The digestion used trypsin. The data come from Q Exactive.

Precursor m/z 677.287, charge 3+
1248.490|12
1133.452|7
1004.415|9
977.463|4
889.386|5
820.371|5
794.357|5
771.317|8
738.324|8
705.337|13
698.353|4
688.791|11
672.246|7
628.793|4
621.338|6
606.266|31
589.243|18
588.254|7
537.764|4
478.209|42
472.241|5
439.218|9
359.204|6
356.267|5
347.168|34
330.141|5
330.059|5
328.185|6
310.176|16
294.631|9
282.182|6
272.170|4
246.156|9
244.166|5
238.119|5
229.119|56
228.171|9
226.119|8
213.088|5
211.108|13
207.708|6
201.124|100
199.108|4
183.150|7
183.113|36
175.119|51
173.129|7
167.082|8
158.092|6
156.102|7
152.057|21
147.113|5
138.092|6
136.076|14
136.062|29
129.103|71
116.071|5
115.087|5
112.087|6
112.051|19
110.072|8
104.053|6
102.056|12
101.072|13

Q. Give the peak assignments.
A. y1 +R at 175.119 | y3 +GD at 347.168 | y4 +M at 478.209 | y5 +Q at 606.266 | y6 +V at 705.337 | y7 +D at 820.371 | b2 +EV at 229.119 | b3 +V at 328.185 | y1-NH3 at 158.092 | y3-NH3 at 330.141 | y5-H2O at 588.254 | y5-NH3 at 589.243 | y5-H2O++ at 294.631 | y8-H3PO4 at 889.386 | y9-H3PO4 at 1004.415 | y10-H3PO4 at 1133.452 | y11-H3PO4 at 1248.490 | y12-H3PO4++ at 688.791 | y13-H3PO4++ at 738.324 | b2-H2O at 211.108 | b3-H2O at 310.176 | b4-H2O at 439.218 | a1 at 102.056 | a2 at 201.124 | internal VK at 228.171 | internal EVKD at 472.241 | immonium Q at 101.072 | immonium M at 104.053 | immonium R-NH3 at 112.087

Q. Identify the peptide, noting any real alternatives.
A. EVVEVKDEDS[Phospho]DVQMGDR - high

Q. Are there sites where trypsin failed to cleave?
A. Uncut after K6; total 1.

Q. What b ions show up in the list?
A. b2 and b3.